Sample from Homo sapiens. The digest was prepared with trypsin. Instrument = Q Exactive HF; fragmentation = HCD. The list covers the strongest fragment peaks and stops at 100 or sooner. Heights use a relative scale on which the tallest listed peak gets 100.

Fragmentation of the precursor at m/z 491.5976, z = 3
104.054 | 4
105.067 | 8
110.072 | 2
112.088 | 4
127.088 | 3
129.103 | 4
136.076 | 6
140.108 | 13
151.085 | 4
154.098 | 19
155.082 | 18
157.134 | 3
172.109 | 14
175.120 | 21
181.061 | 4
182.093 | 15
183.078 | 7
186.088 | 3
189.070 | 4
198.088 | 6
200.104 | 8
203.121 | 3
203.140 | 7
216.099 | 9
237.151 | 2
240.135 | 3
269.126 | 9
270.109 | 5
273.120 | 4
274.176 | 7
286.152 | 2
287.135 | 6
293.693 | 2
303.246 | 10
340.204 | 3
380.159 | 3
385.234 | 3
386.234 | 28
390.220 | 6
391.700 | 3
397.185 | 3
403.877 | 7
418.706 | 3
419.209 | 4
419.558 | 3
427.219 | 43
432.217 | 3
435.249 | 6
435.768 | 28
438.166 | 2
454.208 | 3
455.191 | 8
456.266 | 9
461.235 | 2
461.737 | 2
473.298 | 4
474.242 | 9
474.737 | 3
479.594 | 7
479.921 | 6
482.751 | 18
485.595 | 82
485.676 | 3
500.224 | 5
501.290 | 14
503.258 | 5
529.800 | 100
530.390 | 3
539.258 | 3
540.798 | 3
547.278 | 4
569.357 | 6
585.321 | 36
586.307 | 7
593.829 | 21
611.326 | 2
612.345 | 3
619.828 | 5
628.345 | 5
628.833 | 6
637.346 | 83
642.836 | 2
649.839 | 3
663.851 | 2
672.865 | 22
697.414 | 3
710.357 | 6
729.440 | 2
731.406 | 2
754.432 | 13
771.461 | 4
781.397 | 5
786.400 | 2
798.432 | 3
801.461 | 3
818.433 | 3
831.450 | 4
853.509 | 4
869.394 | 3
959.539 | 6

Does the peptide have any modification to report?
None.

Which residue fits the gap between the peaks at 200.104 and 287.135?
The two peaks differ by 87.031; this matches serine (S), residue mass 87.032.

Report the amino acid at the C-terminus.
R (arginine).

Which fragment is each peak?
104.054 -> Imm-M, 112.088 -> Imm-R-NH3, 172.109 -> a2, 175.120 -> y1, 182.093 -> b2-H2O, 183.078 -> b2-NH3, 186.088 -> internal QG, 189.070 -> internal GM, 198.088 -> internal SQ-H2O, 200.104 -> b2, 216.099 -> internal SQ, 237.151 -> y4 2+, 269.126 -> b3-H2O, 270.109 -> b3-NH3, 273.120 -> internal SQG, 287.135 -> b3, 293.693 -> y5 2+, 385.234 -> y3-NH3, 386.234 -> y7 2+, 397.185 -> b4-H2O, 435.768 -> y8 2+, 454.208 -> b5-H2O, 455.191 -> b5-NH3, 456.266 -> y4-NH3, 473.298 -> y4, 485.595 -> precursor-H2O 3+, 501.290 -> y9 2+, 529.800 -> y10 2+, 569.357 -> y5-NH3, 585.321 -> y11-NH3 2+, 593.829 -> y11 2+, 628.345 -> y12-H2O 2+, 628.833 -> y12-NH3 2+, 637.346 -> y12 2+, 649.839 -> b13 2+, 672.865 -> y13 2+, 697.414 -> y6-NH3, 754.432 -> y7-NH3, 771.461 -> y7, 853.509 -> y8-NH3, 869.394 -> b9-H2O

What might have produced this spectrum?
QASQGMVGQLAARR - confident